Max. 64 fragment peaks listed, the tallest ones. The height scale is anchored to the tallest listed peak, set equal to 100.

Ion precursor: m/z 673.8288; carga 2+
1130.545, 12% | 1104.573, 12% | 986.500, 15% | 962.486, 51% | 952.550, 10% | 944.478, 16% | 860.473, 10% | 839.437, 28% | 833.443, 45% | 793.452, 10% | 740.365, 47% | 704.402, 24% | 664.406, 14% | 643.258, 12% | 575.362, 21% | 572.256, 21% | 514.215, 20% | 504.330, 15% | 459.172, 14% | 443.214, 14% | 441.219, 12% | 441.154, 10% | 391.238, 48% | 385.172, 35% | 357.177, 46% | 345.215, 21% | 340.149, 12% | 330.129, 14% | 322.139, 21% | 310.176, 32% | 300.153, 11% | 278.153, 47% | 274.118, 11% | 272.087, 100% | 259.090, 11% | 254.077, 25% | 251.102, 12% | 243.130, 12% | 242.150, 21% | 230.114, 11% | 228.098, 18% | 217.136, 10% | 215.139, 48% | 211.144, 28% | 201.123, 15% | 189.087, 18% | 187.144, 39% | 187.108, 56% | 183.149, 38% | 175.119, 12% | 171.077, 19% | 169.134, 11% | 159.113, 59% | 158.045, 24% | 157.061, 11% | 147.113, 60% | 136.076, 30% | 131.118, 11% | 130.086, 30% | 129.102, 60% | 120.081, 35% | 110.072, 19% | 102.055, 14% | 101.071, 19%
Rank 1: [+27.9949]-ENLEEEAIIMK (prob. 90%)
Formula: C57H95N13O22S
Mass error: -0.4 ppm
Organism: Mus musculus
Order taken from the database: A7-I8
Peak identities: 147.113 (y1 +K); 278.153 (y2 +M); 391.238 (y3 +I); 575.362 (y5 +AI); 704.402 (y6 +E); 833.443 (y7 +E); 962.486 (y8 +E); 158.045 (b1 +[+27.9949]-E); 272.087 (b2 +N); 385.172 (b3 +L); 514.215 (b4 +E); 643.258 (b5 +E); 129.102 (y1-H2O); 130.086 (y1-NH3); 944.478 (y8-H2O); 254.077 (b2-H2O); 357.177 (a3); 330.129 (EEA internal); 443.214 (EEAI internal); 459.172 (EEEA internal); 102.055 (Imm-E)

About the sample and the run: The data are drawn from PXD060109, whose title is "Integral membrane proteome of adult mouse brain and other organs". This one is from Mus musculus. Recorded for this sample: genotype: wild type; material: heart; extract: integral membrane fraction (carbonate-extracted); time: adult. The protease here was trypsin.